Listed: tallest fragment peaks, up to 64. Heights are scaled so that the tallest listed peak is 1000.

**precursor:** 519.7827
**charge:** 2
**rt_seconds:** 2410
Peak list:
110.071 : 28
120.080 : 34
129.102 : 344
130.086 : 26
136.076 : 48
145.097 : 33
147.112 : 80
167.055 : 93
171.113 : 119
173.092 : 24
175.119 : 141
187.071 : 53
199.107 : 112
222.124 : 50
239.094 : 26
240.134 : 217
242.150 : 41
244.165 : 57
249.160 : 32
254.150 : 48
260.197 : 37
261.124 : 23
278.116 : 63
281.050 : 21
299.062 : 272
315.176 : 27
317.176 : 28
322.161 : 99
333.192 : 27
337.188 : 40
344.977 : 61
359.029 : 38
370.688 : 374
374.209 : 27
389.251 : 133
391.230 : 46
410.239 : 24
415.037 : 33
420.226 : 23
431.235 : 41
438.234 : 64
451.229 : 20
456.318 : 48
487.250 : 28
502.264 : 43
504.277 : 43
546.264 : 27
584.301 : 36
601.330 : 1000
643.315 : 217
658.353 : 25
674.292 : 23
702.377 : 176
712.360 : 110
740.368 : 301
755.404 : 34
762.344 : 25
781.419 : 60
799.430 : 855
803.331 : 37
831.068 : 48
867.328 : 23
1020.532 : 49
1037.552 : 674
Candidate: [-17.0265]-QKPTPDTLR
How sure: confident
Competing matches: none in contention
Modifications: cyclisation to pyroglutamate on the N-terminus
Calculated monoisotopic mass: 1037.5506 Da
Mass error: +0.3 ppm
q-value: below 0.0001
Protein match: MPN domain-containing protein (g.22232, A0A1B6G315)
Location: 196-204
Order taken from the database: Q1-K2, T7-L8
Marked peaks:
m/z 171.11: internal-PT-CO
m/z 175.12: y1
m/z 199.11: internal-PT
m/z 222.12: b2-H2O
m/z 240.13: b2
m/z 337.19: b3
m/z 389.25: y3
m/z 410.24: a4
m/z 420.23: b4-H2O
m/z 438.23: b4
m/z 487.25: y4-NH3
m/z 504.28: y4
m/z 584.30: y5-NH3
m/z 601.33: y5
m/z 702.38: y6
m/z 781.42: y7-H2O
m/z 799.43: y7

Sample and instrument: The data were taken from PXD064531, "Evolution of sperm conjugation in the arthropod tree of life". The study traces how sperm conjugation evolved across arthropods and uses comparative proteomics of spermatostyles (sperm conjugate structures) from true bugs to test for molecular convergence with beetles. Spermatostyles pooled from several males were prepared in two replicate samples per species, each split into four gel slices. The sample: organism: Cuerna striata; material: spermatostyles (pooled from several males); extract: SDS-PAGE gel slice, in-gel tryptic digest; fraction: gel slice 4. Protein digestion was performed with trypsin. The instrument in this experiment was Orbitrap Fusion Lumos.